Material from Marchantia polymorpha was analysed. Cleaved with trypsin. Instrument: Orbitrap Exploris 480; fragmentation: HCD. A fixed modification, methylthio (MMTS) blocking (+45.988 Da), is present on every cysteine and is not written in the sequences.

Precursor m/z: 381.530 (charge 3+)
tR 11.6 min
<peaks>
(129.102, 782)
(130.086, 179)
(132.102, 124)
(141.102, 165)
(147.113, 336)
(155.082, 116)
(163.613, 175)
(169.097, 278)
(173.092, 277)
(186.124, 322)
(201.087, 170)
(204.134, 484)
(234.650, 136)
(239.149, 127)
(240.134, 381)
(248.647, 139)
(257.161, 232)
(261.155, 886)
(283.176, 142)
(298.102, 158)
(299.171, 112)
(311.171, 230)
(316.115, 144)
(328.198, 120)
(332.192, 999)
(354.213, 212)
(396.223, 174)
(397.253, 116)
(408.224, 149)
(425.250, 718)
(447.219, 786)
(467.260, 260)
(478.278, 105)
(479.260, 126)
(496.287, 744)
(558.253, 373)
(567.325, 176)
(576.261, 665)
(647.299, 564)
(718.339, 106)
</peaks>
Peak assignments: 147.113 y1; 204.134 y2; 261.155 y3; 332.192 y4; 447.219 y5; 576.261 y6; 647.299 y7; 718.339 y8; 186.124 b2; 257.161 b3; 354.213 b4; 425.250 b5; 496.287 b6; 248.647 b6^2; 567.325 b7; 129.102 y1-18; 130.086 y1-17; 558.253 y6-18; 169.097 b2-17; 239.149 b3-18; 240.134 b3-17; 408.224 b5-17; 478.278 b6-18; 479.260 b6-17; 397.253 a5; 173.092 AE-28 internal; 201.087 AE internal; 298.102 AED-18 internal; 311.171 APAA internal; 316.115 AED internal
Peptide call: GKAPAAAEDAGGK (99%)
Modified residues: none
Molecular formula: C47H79N15O18
Theoretical neutral mass: 1141.5728 Da
Explained intensity: 88%
Bond coverage: 11 of 12
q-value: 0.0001
Precursor neutral mass: 1141.568 Da
Stretches of unproven order: G1-K2